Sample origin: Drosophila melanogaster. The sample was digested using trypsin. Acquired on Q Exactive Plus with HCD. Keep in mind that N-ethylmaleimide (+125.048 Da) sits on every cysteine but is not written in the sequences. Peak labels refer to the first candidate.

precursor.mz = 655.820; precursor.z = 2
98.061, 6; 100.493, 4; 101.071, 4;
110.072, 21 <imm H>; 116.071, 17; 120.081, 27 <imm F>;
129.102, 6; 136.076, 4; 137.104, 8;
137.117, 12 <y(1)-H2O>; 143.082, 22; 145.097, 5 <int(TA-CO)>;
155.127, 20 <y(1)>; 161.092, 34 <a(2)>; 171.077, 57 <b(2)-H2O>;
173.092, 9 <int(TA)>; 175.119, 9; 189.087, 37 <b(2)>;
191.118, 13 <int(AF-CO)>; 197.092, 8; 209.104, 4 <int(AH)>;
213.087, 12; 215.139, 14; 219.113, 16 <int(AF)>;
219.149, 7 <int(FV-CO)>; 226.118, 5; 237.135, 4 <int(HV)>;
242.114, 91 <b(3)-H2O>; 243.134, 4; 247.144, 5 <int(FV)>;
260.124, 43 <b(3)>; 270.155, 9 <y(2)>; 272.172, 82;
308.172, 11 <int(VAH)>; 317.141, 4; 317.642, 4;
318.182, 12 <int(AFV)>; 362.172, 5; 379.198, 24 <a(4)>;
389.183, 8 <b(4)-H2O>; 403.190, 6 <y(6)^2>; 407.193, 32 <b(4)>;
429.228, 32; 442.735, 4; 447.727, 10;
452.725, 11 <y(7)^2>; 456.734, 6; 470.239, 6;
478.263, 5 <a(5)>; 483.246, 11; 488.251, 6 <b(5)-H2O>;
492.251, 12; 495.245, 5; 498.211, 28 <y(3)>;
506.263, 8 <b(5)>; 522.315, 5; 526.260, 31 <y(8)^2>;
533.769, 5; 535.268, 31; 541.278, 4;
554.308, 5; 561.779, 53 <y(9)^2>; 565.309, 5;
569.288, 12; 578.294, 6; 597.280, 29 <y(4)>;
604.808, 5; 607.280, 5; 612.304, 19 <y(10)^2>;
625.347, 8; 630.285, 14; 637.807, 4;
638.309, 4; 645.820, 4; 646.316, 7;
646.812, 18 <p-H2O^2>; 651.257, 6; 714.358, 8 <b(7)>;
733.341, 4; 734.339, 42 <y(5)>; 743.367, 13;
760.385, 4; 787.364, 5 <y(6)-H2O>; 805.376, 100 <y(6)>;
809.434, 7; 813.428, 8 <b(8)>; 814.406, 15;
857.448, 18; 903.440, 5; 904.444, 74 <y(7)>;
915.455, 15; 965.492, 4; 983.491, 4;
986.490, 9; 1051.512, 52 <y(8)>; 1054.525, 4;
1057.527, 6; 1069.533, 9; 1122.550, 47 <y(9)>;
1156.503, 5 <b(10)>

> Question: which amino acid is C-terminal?
K = lysine.

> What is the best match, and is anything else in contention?
1. STAFVAHVCDK(+8.01) (firm)

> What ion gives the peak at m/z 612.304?
That's y(10)^2 at m/z 612.304, in other words the last 10 residues (TAFVAHVCDK), charge 2+.